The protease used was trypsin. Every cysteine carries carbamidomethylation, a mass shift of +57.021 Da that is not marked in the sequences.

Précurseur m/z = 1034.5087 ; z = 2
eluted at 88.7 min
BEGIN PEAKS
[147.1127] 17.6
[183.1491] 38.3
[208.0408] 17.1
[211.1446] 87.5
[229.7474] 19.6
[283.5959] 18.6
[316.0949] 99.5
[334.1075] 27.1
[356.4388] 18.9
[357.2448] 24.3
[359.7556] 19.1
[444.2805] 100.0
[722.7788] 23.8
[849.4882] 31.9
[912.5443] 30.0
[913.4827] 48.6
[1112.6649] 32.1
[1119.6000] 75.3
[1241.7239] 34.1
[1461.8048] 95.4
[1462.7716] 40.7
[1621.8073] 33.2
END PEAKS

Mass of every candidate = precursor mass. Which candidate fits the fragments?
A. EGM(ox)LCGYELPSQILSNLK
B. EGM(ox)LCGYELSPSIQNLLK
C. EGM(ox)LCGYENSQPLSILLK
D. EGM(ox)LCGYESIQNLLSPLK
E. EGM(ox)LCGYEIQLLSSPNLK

Candidate D. Matched b and y ions stand at 6 for A, 7 for B, 6 for C, 9 for D and 6 for E.

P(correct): 0.99
Peak labels:
y(1)	147.1127
PL-CO internal	183.1491
PL internal	211.1446
b(3)-H2O	316.0949
b(3)	334.1075
y(3)	357.2448
y(4)	444.2805
y(8)	912.5443
y(10)	1112.6649
y(11)	1241.7239
y(13)	1461.8048
y(14)	1621.8073